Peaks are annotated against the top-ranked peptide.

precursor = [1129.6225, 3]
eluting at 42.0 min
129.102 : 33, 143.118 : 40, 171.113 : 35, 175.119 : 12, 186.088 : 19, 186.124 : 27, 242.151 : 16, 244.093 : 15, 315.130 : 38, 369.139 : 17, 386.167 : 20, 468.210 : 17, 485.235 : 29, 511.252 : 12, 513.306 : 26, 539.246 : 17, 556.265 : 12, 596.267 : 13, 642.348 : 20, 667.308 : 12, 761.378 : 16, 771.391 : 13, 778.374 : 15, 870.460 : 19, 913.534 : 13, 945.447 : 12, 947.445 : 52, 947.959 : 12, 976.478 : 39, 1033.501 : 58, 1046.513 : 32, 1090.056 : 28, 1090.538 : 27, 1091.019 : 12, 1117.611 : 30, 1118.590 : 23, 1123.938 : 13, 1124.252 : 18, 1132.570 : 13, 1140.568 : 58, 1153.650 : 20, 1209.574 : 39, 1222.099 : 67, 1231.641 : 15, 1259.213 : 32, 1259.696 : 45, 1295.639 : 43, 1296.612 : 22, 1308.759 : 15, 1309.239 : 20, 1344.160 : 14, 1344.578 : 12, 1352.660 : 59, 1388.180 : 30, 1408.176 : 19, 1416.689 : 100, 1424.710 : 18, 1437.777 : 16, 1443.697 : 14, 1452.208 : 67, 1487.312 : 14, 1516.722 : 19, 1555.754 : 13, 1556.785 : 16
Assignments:
913.534 y8
1117.611 y19^2+
1437.777 y25^2+
1487.312 y26^2+
513.306 b5
642.348 b6
771.391 b7
870.460 b8
1153.650 b11
129.102 y1-H2O
1123.938 precursor-NH3^3+
Ranked matches: {"DLGKVEEVGLIPLIEIEGYDKYPAKEIVEK": "60%"}
Neutral mass: 3385.846 Da
Probably co-isolated: AVANEAGANFYTINGPEIMSKYVGETEENLR/3 at m/z 1129.88, with b2 171.113, y1 175.119, b3 242.151, b5 485.235, y6 761.378, b10 945.447, y8 947.445, y9 1046.513, y10 1209.574, y12 1424.710, y13 1555.754

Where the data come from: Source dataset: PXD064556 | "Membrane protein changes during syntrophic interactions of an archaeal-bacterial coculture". The study covers Nitratidesulfovibrio vulgaris str. Hildenborough and Methanococcus maripaludis S2. The protein sample was treated with trypsin for digestion. Spectra were recorded on Orbitrap Exploris 480 using HCD fragmentation.